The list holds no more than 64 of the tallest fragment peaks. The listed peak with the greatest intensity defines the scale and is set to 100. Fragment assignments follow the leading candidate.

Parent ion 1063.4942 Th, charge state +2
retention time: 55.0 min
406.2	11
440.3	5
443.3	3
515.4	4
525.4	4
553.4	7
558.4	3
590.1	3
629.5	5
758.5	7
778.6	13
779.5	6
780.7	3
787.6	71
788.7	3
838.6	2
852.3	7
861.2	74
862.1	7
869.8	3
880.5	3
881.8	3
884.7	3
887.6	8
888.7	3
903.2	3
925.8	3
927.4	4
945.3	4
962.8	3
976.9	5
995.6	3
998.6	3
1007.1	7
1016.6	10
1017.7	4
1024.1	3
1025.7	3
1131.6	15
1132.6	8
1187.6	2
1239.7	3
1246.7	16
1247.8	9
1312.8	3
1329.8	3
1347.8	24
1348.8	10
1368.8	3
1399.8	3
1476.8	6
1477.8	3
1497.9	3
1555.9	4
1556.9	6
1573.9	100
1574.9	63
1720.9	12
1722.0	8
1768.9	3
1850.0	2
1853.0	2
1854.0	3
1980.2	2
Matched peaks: 406.2 is b3 | 515.4 is y4 | 525.4 is a4 | 553.4 is b4 | 629.5 is y5 | 758.5 is y6 | 778.6 is y13-H2O²⁺ | 779.5 is b6 | 780.7 is b6 M+1 | 787.6 is y13²⁺ | 861.2 is y14²⁺ | 880.5 is b7 | 887.6 is y7 | 888.7 is y7 M+1 | 995.6 is b8 | 1007.1 is y16²⁺ | 1016.6 is y8 | 1017.7 is y8 M+1 | 1131.6 is y9 | 1132.6 is y9 M+1 | 1239.7 is b10 | 1246.7 is y10 | 1247.8 is y10 M+1 | 1329.8 is y11-H2O | 1347.8 is y11 | 1348.8 is y11 M+1 | 1476.8 is y12 | 1477.8 is y12 M+1 | 1555.9 is y13-H2O | 1573.9 is y13 | 1574.9 is y13 M+1 | 1720.9 is y14 | 1722.0 is y14 M+1 | 1850.0 is y15 | 1853.0 is a15
Sequence: IYEFPETDDEEENK[Formyl]LVK
Probability: 0.90
Modifications: formylation on K14; Molecular formula: C94H140N20O36; Calculated mass: 2124.9739 Da; Share of listed intensity explained: 84%; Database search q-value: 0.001; Observed mass: 2124.974 Da

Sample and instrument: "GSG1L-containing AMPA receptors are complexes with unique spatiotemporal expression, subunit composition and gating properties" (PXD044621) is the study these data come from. In terms of species, the sample is from Rattus norvegicus. Recorded for this sample: material: brain membranes; extract: affinity purified protein complexes, in-gel tryptic digest. The proteins had been digested by trypsin. For these measurements the instrument was LTQ Orbitrap Elite. Fragment m/z values are accurate only to about 0.5.